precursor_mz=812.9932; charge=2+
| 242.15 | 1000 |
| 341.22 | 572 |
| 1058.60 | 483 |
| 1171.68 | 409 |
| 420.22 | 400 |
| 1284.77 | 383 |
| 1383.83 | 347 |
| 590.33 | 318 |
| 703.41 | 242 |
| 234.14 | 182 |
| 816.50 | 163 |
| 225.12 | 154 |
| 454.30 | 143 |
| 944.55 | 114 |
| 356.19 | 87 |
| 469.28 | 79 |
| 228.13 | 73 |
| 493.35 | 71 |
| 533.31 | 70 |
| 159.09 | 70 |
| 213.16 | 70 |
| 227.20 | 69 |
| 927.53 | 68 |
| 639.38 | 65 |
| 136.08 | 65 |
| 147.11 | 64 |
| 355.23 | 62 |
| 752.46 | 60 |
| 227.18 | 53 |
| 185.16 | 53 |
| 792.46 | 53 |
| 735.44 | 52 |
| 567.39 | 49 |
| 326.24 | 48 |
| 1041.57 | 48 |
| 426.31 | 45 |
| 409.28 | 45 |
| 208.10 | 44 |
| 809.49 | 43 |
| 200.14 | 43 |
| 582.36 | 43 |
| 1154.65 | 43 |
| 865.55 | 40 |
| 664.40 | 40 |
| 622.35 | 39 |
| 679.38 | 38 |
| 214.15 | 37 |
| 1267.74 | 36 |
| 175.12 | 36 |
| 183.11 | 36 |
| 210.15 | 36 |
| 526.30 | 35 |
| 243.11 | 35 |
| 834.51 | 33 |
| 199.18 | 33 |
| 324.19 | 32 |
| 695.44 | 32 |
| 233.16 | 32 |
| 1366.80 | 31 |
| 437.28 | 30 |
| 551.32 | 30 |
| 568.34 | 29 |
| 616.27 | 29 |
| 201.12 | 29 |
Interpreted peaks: y1 +K at 147.11, y2 +S at 234.14, y3 +W at 420.22, y4 +I at 533.31, y5 +G at 590.33, y6 +L at 703.41, y7 +L at 816.50, y8 +Q at 944.55, y9 +N at 1058.60, y10 +L at 1171.68, y11 +L at 1284.77, y12 +V at 1383.83, b2 +LQ at 242.15, b3 +V at 341.22, b4 +L at 454.30, b5 +L at 567.39, b7 +NQ at 809.49, y8-NH3 at 927.53, y9-NH3 at 1041.57, y10-NH3 at 1154.65, y11-NH3 at 1267.74, y12-NH3 at 1366.80, b2-NH3 at 225.12, b3-NH3 at 324.19, b4-NH3 at 437.28, b6-NH3 at 664.40, b7-NH3 at 792.46, a2 at 214.15, a4 at 426.31, int VL-CO at 185.16, int LL-CO at 199.18, int QV-CO at 200.14, int VL at 213.16, int LL at 227.18, int QV at 228.13, int NQ at 243.11, int VLL at 326.24, int QLL at 355.23, int LNQ at 356.19, int LLNQ at 469.28, immonium W at 159.09
Candidates: {"LQVLLNQLLGIWSK": "99%"}
Share of listed intensity explained: 86%
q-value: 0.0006
Observed mass: 1623.972 Da
Order not shown by the fragments: L1-Q2

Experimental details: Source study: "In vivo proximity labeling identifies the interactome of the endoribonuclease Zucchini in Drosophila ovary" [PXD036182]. The sample analysed here came from Drosophila melanogaster. The proteins had been digested by trypsin. These are HCD spectra acquired on Orbitrap Eclipse.